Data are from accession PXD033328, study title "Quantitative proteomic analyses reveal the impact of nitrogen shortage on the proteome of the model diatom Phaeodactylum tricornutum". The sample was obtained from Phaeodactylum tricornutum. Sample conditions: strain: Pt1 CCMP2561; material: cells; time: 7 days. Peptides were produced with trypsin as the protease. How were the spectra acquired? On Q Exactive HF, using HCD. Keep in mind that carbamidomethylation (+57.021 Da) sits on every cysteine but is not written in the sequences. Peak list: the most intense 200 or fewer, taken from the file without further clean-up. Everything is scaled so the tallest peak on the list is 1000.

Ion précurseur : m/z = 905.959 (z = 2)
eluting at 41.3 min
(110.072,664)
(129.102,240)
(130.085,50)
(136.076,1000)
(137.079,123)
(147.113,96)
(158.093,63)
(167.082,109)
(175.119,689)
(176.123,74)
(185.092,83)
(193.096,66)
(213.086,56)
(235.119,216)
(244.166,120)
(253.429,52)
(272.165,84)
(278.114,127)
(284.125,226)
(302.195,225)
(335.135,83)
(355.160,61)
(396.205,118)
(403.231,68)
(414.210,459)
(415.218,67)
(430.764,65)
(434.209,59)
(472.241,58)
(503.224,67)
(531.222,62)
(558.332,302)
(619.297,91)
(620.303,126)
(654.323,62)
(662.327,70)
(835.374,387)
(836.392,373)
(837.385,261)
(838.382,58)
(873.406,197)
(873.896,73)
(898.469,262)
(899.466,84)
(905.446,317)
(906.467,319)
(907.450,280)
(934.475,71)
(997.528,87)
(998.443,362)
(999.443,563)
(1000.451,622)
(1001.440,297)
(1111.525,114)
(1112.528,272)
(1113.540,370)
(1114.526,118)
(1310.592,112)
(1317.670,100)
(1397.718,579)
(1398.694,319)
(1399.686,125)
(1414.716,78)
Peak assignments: 110.072: Imm-H, 136.076: Imm-Y, 137.079: Imm-Y iso1, 158.093: y1-NH3, 175.119: y1, 176.123: y1 iso1, 396.205: b3-H2O, 414.210: b3, 558.332: y6, 898.469: y10, 899.466: y10 iso1, 997.528: y11, 1397.718: y15
Sequence: YLHPSTDVPAGDIGVGGR [90%]
Molecular formula: C79H123N23O26; Explained intensity: 35%; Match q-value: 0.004; Protein: Glutamate dehydrogenase (PHATRDRAFT_13951, B7G3X3); Position in protein: 156-173; Species: Phaeodactylum tricornutum; Residues the ladder does not order: Y1-H3, P4-D7, P9-D12, I13-G17